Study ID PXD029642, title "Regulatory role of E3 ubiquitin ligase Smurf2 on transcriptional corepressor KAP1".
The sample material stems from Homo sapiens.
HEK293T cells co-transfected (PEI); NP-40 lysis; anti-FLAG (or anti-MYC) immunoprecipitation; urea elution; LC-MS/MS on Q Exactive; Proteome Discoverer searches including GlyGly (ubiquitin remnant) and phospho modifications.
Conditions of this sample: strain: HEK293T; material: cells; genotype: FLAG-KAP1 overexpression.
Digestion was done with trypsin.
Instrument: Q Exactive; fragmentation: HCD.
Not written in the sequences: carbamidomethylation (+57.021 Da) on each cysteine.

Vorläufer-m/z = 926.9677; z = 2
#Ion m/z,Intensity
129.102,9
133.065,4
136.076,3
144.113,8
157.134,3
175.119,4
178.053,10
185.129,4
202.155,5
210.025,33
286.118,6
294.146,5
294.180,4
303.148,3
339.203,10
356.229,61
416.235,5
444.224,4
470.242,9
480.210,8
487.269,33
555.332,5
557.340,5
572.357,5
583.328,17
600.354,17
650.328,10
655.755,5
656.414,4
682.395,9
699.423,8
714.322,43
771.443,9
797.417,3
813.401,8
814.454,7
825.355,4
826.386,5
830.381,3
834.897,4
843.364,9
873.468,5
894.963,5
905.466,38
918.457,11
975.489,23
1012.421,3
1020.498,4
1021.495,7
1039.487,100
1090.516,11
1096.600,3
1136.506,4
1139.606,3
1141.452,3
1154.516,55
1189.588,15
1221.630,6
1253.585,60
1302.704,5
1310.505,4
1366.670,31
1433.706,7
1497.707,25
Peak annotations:
y9 1039.487
b3 356.229
y11 1253.585
y10 1154.516
y6 714.322
b4 487.269
y12 1366.670
y13 1497.707
y9-CH4SO 975.489
b5 600.354
b5-NH3 583.328
y11-CH4SO 1189.588
y10-CH4SO 1090.516
p-NH3²⁺ 918.457
b3-NH3 339.203
y6-CH4SO 650.328
y7 843.364
b4-NH3 470.242
b6-NH3 682.395
y1-H2O 129.102
y4 480.210
b6 699.423
b7 814.454
y13-CH4SO 1433.706
p-CH4SO²⁺ 894.963
int LK(carb)M 416.235
y2 294.146
y14-NH3²⁺ 826.386
a5 572.357
b2 185.129
y14²⁺ 834.897
y7-H2O 825.355
y10-H2O 1136.506
int K(carb)M 303.148
b7-NH3 797.417
b10 1139.606
a2 157.134
Top candidate: ALK(carb)MIVDPVEPHGEM(ox)K, probable
Modifications: carbamylation on K3 and oxidation on M15; Elemental formula: C80H133N21O25S2; Protein match: Transcription intermediary factor 1-beta (TRIM28, Q13263); Position in protein: 375-390; Measured neutral mass: 1851.921 Da; Residues the ladder does not order: A1-L2, P8-V9, P11-H12, G13-E14, M15-K16